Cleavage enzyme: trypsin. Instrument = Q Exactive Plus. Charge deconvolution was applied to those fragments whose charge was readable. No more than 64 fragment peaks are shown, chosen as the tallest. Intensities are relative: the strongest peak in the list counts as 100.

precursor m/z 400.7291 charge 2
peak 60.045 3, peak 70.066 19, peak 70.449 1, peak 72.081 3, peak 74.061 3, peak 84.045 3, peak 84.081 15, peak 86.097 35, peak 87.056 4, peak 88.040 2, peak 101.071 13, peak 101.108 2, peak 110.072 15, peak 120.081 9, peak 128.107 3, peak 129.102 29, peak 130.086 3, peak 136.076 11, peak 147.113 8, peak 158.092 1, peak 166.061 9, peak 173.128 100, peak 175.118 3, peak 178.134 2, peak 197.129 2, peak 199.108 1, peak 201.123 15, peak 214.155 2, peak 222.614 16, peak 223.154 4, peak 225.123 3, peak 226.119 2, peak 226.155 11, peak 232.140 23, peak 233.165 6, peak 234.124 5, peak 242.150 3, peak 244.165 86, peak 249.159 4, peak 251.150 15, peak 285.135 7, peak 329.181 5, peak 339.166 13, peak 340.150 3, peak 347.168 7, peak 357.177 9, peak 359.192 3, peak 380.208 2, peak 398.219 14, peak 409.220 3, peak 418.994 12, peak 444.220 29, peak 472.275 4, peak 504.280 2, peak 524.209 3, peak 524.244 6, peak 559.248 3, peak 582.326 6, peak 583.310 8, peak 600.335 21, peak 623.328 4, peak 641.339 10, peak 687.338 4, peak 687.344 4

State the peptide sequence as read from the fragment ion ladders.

Precursor record: m/z 400.7291 | charge 2+ | neutral mass 799.444 Da.

The y series goes from the C-terminus, and its starting value is water plus a proton (19.018):
y1 147.113: +128.095 = K
y2 244.165: +97.052 = P
y3 359.192: +115.027 = D
y4 472.275: +113.083 = L/I
y5 600.335: +128.060 = Q
Gap from the last y ion to MH+: 200.12 = possibly L/I + S, or T + V (order not shown)

From a start of one proton (1.007), the b ions read from the N-terminal end:
b2 201.123: +200.116 = possibly L/I + S, or T + V (order not shown)
b3 329.181: +128.058 = Q

Together the steps give <gap 200.116>QLDPK, with each open stretch written as its mass. Each L may be isoleucine.

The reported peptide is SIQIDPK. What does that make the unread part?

SI weighs 200.116, for the gap of 200.116.
The peptide's calculated mass is 799.444 Da.

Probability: 99%
Peak identities: {"a1": 60.045, "Imm-P": 70.066, "Imm-Q-NH3": 84.045, "Imm-K-NH3": 84.081, "Imm-L/I": 86.097, "Imm-D": 88.040, "Imm-Q": 101.071, "Imm-K": 101.108, "y1-H2O": 129.102, "y1-NH3": 130.086, "y1": 147.113, "a2": 173.128, "b2": 201.123, "internal IQ-CO": 214.155, "y2-H2O": 226.155, "internal IQ": 242.150, "y2": 244.165, "b3": 329.181, "internal QID": 357.177, "y3": 359.192, "y4": 472.275, "y5-H2O": 582.326, "y5-NH3": 583.310, "y5": 600.335}